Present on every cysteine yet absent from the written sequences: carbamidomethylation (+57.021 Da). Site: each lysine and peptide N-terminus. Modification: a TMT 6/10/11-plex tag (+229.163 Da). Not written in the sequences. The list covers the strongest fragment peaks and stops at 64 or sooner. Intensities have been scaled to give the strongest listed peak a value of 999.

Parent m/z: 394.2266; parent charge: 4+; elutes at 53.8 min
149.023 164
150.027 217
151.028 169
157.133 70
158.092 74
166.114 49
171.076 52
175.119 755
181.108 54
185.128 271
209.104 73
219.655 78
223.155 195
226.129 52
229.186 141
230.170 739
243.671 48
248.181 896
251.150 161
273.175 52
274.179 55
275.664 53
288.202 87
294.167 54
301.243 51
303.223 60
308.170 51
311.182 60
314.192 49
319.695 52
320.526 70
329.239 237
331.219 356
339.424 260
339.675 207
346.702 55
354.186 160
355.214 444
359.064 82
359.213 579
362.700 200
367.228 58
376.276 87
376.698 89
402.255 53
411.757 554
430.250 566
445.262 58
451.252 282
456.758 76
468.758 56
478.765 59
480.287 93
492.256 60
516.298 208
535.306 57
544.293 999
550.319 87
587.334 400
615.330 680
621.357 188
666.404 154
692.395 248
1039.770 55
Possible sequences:
#1 EANAHLAAVHRR (prob. 99%)
Mods: only the fixed ones | Molecular formula: C64[13C]4H113N24[15N]O18 | Calculated monoisotopic mass: 1572.8800 Da | Backbone bonds with an ion: 9 of 11 | Protein's organism: Homo sapiens | Residues the ladder does not order: A8-H10
What each peak is: 157.133 -> internal LA-CO | 158.092 -> y1-NH3 | 166.114 -> y2^2 | 175.119 -> y1 | 181.108 -> internal AH-CO | 185.128 -> internal LA | 209.104 -> internal AH | 223.155 -> internal HL-CO | 226.129 -> y3-NH3^2 | 230.170 -> tag ion | 251.150 -> internal HL | 275.664 -> y4-NH3^2 | 294.167 -> internal HR | 308.170 -> internal AVH | 311.182 -> y5-NH3^2 | 314.192 -> y2-NH3 | 319.695 -> y5^2 | 320.526 -> y8^3 | 331.219 -> y2 | 346.702 -> y6-NH3^2 | 355.214 -> y6^2 | 359.213 -> b1 | 376.698 -> b5^2 | 402.255 -> a2 | 411.757 -> y7^2 | 430.250 -> b2 | 451.252 -> y3-NH3 | 468.758 -> b7^2 | 480.287 -> y8^2 | 516.298 -> a3 | 544.293 -> b3 | 550.319 -> y4-NH3 | 587.334 -> a4 | 615.330 -> b4 | 621.357 -> y5-NH3 | 692.395 -> y6-NH3

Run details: Organism: Homo sapiens. The sample: material: lung tissue; clinical group: never-smoker lung adenocarcinoma without EGFR or ALK alteration; extract: tryptic peptides, high-pH reversed-phase fraction, global proteome; fraction: 5. The protease used was trypsin. Fragmentation: HCD; instrument: Q Exactive.